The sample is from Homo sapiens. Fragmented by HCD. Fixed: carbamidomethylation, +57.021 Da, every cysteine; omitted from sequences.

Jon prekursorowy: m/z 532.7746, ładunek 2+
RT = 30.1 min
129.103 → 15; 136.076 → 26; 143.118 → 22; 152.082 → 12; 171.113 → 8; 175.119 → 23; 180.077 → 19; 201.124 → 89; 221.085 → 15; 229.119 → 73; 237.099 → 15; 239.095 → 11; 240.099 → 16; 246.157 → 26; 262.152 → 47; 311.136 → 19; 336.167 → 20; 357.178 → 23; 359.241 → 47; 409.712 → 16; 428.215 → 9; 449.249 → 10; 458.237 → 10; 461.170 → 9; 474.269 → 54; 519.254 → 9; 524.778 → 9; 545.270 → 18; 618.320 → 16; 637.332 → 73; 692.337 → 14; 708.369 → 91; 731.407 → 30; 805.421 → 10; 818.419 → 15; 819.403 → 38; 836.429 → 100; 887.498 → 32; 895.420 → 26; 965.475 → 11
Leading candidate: VEQAYDLAR
Conf.: very strong, 99%
Not ruled out: none
PTMs: none
Error: +4.5 ppm
Bond coverage: 8 of 8
Taxon: Homo sapiens
Precursor neutral mass: 1063.535 Da
Annotation: 136.08: imm(Y) | 175.12: y1 | 201.12: a2 | 229.12: b2 | 246.16: y2 | 357.18: b3 | 359.24: y3 | 409.71: y7-H2O++ | 428.22: b4 | 474.27: y4 | 637.33: y5 | 708.37: y6 | 818.42: y7-H2O | 836.43: y7 | 965.48: y8